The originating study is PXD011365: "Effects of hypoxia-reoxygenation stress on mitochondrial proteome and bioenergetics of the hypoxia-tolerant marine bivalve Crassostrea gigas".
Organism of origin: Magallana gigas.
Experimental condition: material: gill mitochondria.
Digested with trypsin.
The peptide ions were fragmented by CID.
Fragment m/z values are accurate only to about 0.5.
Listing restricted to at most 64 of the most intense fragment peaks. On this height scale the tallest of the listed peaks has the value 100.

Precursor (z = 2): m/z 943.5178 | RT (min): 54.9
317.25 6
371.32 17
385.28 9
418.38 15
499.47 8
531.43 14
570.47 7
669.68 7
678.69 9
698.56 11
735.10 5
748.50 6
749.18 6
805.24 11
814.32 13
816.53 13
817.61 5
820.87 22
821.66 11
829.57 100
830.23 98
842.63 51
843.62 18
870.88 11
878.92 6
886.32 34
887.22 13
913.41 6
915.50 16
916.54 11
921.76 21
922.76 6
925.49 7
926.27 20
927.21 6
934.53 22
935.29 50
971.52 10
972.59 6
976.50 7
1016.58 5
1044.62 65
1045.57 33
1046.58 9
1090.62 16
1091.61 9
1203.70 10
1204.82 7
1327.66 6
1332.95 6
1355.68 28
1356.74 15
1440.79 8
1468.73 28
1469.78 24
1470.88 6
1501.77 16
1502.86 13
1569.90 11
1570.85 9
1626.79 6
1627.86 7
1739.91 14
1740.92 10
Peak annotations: 317.25 (y3), 418.38 (y4), 531.43 (y5), 842.63 (y8), 971.52 (y9), 1501.77 (y14), 829.57 (y15^2+), 385.28 (b3), 816.53 (b7), 915.50 (b8), 1044.62 (b9), 1355.68 (b12), 1468.73 (b13), 735.10 (b13^2+), 1569.90 (b14), 1626.79 (b15), 1739.91 (b16), 1016.58 (a9), 1327.66 (a12), 1440.79 (a13), 934.53 (precursor-H2O^2+), 817.61 (b7 13C), 843.62 (y8 13C), 916.54 (b8 13C), 972.59 (y9 13C), 1045.57 (b9 13C), 1356.74 (b12 13C), 1469.78 (b13 13C), 1502.86 (y14 13C), 1570.85 (b14 13C), 1627.86 (b15 13C), 1740.92 (b16 13C)
Plausible peptides:
#1 IDRPGNYVEPTIITGLK (prob. 99%)
Modifications: none; Molecular formula: C85H140N22O26; Calculated monoisotopic mass: 1885.0309 Da; Error: -5.2 ppm; Explained intensity: 56%; Bond coverage: 10 of 16; Observed mass: 1885.021 Da